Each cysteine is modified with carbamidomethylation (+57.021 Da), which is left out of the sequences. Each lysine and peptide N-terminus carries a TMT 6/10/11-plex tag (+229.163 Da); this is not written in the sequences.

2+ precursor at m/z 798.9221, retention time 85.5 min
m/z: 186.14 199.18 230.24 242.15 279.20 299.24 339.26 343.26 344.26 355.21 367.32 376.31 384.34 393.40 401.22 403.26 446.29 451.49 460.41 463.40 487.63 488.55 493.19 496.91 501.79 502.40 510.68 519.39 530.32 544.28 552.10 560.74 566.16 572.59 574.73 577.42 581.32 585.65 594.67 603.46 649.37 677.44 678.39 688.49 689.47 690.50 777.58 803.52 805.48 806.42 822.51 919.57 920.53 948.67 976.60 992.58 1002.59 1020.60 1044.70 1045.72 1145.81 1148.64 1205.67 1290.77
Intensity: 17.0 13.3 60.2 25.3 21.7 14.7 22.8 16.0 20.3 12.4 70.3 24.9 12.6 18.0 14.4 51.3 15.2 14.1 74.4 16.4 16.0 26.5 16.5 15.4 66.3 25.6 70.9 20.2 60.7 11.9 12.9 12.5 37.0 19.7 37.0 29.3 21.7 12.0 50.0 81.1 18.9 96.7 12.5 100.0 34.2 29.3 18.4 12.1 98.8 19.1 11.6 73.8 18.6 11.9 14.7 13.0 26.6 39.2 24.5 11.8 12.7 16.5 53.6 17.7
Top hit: HYFQNTQGLIF [99%]
PTMs: only the fixed ones; Elemental formula: C73[13C]4H110N17[15N]O19; Calculated monoisotopic mass: 1595.8299 Da; Error: -0.2 ppm; Bonds covered: 9 of 10
Fragment annotation: 279.20 [y2] | 339.26 [a1] | 367.32 [b1] | 460.41 [b5++] | 502.40 [a2] | 530.32 [b2] | 577.42 [y5] | 603.46 [b8++] | 649.37 [a3] | 677.44 [b3] | 777.58 [a4] | 805.48 [b4] | 806.42 [b4 13C] | 919.57 [b5] | 920.53 [y8] | 992.58 [a6] | 1002.59 [b6-H2O] | 1020.60 [b6] | 1148.64 [b7] | 1205.67 [b8] | 1290.77 [a9]

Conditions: The analysed material came from Homo sapiens. The proteins were cleaved with trypsin. Instrument: Orbitrap Fusion (fragmentation by HCD). Low-resolution MS/MS; allow 0.5 m/z on fragment masses.